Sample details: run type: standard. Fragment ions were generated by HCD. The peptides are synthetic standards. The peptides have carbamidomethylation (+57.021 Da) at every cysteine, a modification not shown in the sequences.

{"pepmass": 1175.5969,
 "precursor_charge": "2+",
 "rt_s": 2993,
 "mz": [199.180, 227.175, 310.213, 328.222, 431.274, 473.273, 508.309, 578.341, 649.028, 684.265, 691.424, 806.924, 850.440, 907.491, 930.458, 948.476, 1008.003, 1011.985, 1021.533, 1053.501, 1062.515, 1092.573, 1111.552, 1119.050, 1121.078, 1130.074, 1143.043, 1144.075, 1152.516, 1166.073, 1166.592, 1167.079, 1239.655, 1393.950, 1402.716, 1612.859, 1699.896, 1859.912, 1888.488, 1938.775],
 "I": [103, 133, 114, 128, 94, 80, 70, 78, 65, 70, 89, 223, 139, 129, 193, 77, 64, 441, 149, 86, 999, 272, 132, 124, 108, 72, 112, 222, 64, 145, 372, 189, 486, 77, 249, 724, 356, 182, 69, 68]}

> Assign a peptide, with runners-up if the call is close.
- IITYCSPLYFANSEIFRQK, 99%

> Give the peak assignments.
y3	431.274
y4	578.341
y5	691.424
y7	907.491
y8	1021.533
y9	1092.573
y10	1239.655
y11	1402.716
y13	1612.859
y13(2+)	806.924
y14	1699.896
y14(2+)	850.440
y15	1859.912
y15(2+)	930.458
y16(2+)	1011.985
y17(2+)	1062.515
y18(2+)	1119.050
b2	227.175
b3	328.222
b8	948.476
b9	1111.552
y17-H2O(2+)	1053.501
b3-H2O	310.213
b4-H2O	473.273
a2	199.180
precursor-H2O(2+)	1166.592
precursor-NH3(2+)	1167.079

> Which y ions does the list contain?
y3, y4, y5, y7, y8, y9, y10, y11, y13, y14, y15, y16, y17 and y18.